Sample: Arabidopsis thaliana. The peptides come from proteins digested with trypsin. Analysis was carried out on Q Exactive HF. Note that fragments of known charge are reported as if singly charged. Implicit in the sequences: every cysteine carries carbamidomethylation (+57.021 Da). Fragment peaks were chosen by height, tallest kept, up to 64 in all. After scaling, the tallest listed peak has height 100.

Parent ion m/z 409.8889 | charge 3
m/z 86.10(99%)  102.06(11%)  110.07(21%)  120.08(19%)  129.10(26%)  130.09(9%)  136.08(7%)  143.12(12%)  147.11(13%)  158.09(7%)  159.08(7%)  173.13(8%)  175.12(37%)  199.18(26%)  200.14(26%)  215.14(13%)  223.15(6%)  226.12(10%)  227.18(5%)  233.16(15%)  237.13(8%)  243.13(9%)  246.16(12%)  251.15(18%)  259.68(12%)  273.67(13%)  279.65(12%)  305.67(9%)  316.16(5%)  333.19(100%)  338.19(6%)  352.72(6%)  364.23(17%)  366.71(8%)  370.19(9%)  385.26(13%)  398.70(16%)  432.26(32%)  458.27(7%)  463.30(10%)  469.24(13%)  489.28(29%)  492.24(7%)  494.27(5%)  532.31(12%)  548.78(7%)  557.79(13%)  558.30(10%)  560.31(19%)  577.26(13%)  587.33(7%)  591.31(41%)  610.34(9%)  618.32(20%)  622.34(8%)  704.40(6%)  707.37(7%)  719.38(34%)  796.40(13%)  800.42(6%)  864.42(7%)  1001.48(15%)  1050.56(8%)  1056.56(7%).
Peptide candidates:
- LLHVM(+15.99)EGVSAR [99%]
Molecular formula: C52H90N16O16S | Theoretical neutral mass: 1226.6441 Da | Error: +0.6 ppm | Explained intensity: 58% | Bonds covered: 10 of 10 | Stretches of unproven order: none
Assigned peaks: 175.12 y(1), 246.16 y(2), 333.19 y(3), 432.26 y(4), 489.28 y(5), 618.32 y(6), 864.42 y(8), 1001.48 y(9), 557.79 y(10)++, 227.18 b(2), 364.23 b(3), 463.30 b(4), 610.34 b(5), 305.67 b(5)++, 370.19 b(6)++, 796.40 b(7), 398.70 b(7)++, 158.09 y(1)-NH3, 316.16 y(3)-NH3, 800.42 y(8)-CH4SO, 492.24 y(9)-H2O++, 1050.56 y(10)-CH4SO, 548.78 y(10)-H2O++, 199.18 a(2), 159.08 int. SA, 223.15 int. LH-CO, 237.13 int. HV, 251.15 int. LH, 86.10 imm. L/I, 102.06 imm. E, 110.07 imm. H